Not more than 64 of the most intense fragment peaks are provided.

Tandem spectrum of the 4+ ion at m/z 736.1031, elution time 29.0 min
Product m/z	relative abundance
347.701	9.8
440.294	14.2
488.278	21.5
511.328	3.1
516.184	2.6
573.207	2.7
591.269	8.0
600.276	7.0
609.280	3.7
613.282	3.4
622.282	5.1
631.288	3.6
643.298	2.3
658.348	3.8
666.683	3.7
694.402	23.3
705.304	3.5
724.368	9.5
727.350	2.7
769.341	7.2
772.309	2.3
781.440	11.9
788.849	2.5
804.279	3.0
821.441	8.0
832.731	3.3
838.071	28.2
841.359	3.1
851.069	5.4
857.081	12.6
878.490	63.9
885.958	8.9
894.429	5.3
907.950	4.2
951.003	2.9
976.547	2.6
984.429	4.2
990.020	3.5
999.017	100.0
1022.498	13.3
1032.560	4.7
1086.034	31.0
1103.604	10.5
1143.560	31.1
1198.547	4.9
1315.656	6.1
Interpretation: VDASGPEDC(+71.04)PEEGRLPDAGPPSPATHLR
Match confidence: 90%
Also possible: nothing close
Modified residues: propionamide on C9
Bond coverage: 14 of 27
Precursor neutral mass: 2940.383 Da
Peak annotations: 347.70 (y6++), 488.28 (y9++), 658.35 (y13++), 694.40 (y6), 724.37 (y20+++), 781.44 (y7), 821.44 (y16++), 838.07 (y23+++), 857.08 (y24+++), 878.49 (y8), 885.96 (y17++), 990.02 (y19-H2O++), 999.02 (y19++), 1032.56 (y10), 1086.03 (y20++), 1103.60 (y11), 1143.56 (y21++), 1315.66 (y13)

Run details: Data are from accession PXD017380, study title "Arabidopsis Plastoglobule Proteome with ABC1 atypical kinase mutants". The sample analysed here came from Arabidopsis thaliana. Sample details: strain: Col-0; time: 2.5 weeks growth; medium: soil, 16 hour photoperiod. The enzyme used for digestion was trypsin. Acquisition was done on Q Exactive.